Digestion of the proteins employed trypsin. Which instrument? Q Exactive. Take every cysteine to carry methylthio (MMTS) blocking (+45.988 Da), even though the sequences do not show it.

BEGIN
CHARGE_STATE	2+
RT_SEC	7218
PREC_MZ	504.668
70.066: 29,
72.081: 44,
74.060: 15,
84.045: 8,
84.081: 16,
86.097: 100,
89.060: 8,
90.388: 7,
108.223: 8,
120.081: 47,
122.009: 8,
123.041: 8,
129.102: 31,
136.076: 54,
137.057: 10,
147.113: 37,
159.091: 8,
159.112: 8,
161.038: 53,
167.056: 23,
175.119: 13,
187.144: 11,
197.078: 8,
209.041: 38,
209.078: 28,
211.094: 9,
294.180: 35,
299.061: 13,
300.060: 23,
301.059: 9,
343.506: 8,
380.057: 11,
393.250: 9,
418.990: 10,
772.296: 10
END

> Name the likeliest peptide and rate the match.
{"SCCDDVFK": "probable"}

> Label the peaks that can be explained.
72.081: immonium V, 84.081: immonium K-NH3, 120.081: immonium F, 129.102: y1-H2O+, 147.113: y1+, 209.041: a2+, 294.180: y2+, 380.057: CDD internal, 393.250: y3+, 772.296: y6+

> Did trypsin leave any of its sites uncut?
It has none.